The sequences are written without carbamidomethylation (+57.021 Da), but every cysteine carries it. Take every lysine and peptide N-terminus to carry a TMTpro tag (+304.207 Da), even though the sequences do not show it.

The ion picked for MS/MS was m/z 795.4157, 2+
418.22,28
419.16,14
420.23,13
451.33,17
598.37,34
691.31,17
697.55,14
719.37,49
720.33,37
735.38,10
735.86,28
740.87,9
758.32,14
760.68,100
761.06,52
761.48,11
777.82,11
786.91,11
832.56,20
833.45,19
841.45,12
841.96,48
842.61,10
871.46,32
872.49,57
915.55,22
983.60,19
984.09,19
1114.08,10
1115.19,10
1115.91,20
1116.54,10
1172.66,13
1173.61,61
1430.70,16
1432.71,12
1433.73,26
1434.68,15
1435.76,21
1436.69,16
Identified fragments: 418.22 y3 +WGR, 758.32 y6 +PQD, 871.46 y7 +I, 719.37 b4, 832.56 b5 +I, 1172.66 b8 +PQD
Best candidate: GLEDIPQDWGR, strong
PTMs: only the fixed ones
Chemical formula: C64[13C]7H109N17[15N]2O22
Calculated monoisotopic mass: 1588.8170 Da
Precursor error: -0.1 ppm
Explained intensity: 16%
Backbone bonds with an ion: 3 of 10
Observed mass: 1588.817 Da
Order not fixed by the main ion series: G1-D4, P6-D8, W9-R11

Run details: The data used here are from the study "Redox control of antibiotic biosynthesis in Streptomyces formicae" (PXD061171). Derived from Streptomyces formicae. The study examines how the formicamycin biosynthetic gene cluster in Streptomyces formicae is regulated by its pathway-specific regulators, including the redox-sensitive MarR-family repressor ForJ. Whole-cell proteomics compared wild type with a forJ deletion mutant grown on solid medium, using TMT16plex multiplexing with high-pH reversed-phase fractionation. Biomass from SFM agar (5 days, cellophane) lysed in SDS, chloroform/methanol precipitation, trypsin digestion in SDC, TMT16plex labelling, pooled, high-pH reversed-phase fractionation, LC-MS/MS on Orbitrap Eclipse. Conditions of this sample: material: whole-cell biomass; medium: SFM agar; time: 5 days growth. Protease: trypsin. MS2 spectra: CID, acquired on Orbitrap Eclipse. Fragment masses are of low resolution, good to about 0.5 m/z.